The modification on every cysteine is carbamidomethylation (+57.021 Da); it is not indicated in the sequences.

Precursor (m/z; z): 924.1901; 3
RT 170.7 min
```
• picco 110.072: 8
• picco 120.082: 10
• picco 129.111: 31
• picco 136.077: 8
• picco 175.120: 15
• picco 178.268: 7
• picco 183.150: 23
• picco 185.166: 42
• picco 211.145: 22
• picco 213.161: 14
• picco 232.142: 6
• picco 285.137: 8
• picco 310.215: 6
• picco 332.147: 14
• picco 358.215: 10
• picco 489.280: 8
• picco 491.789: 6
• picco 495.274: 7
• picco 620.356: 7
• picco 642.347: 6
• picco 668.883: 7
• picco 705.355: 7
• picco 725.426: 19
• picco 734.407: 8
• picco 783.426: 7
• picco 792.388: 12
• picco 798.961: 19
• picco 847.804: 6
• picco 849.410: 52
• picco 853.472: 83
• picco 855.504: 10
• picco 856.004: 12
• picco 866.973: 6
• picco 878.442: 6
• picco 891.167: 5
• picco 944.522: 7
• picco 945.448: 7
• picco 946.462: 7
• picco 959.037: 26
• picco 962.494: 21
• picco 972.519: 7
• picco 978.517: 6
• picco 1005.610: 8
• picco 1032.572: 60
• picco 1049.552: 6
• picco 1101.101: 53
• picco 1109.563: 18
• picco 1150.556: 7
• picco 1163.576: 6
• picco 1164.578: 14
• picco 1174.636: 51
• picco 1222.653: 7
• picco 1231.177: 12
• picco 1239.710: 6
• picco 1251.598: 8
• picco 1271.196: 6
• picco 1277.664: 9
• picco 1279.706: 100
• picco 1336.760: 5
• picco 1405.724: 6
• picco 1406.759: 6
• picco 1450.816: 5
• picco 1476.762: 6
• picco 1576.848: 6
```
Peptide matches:
- VIPIFHFALRPSGILFLGSSENVTR [99%]
PTMs: none; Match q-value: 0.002; Observed mass: 2769.548 Da; Order taken from the database: A8-L9, P11-I14, S20-E21, N22-T24
Marked peaks: 175.120 = y1 | 489.280 = y4 | 705.355 = y6 | 792.388 = y7 | 849.410 = y8 | 962.494 = y9 | 1109.563 = y10 | 1222.653 = y11 | 1576.848 = y15 | 866.973 = y16^2 | 959.037 = y18^2 | 1032.572 = y19^2 | 1101.101 = y20^2 | 1174.636 = y21^2 | 1231.177 = y22^2 | 1279.706 = y23^2 | 853.472 = y23^3 | 891.167 = y24^3 | 213.161 = b2 | 310.215 = b3 | 358.215 = y3-17 | 1271.196 = y23-17^2 | 185.166 = a2 | 183.150 = int IP-28 | 211.145 = int IP | 285.137 = int FH | 495.274 = int PIFH | 642.347 = int PIFHF | 110.072 = immonium H | 120.082 = immonium F

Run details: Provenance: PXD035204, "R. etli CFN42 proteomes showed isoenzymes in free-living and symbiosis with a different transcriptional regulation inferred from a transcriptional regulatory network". The sample was sourced from Rhizobium etli CFN 42. The peptides result from digestion with trypsin. The instrument in this experiment was LTQ; ions were fragmented by HCD.